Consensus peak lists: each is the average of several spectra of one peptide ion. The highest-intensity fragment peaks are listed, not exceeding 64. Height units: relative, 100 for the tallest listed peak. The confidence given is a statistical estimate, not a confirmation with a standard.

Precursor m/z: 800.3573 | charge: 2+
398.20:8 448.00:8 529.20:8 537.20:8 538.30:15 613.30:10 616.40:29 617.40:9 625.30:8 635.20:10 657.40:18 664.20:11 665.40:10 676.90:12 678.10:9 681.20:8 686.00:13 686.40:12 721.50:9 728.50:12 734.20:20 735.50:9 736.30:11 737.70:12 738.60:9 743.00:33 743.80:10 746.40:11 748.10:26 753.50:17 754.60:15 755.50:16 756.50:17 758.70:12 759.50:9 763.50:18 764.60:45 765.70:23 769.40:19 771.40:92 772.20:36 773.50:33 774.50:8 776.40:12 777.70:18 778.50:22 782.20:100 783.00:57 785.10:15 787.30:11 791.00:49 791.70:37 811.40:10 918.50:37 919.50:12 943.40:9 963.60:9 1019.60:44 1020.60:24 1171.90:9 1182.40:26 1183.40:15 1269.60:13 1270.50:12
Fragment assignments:
y3 +NHK	398.20
y6 +PFE	771.40
y7 +F	918.50
y8 +T	1019.60
y9 +Y	1182.40
y10 +S	1269.60
y11^2 +T	686.00
y12^2 +N	743.00
y5-NH3	657.40
b6-H2O	664.20
b7-H2O	811.40
parent-H2O^2	791.00
y7 iso1	919.50
y8 iso1	1020.60
y9 iso1	1183.40
y10 iso1	1270.50
Putative peptide: DNTSYTFPFENHK 99%
Molecular formula: C72H98N18O24 | Calculated monoisotopic mass: 1598.7001 Da | Share of listed intensity explained: 33% | Cleavages seen: 8 of 12 | Organism: Schizosaccharomyces pombe

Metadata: The sample was sourced from Schizosaccharomyces pombe. The technique used to fragment the peptides was CID. Fragment m/z values are accurate only to about 0.5.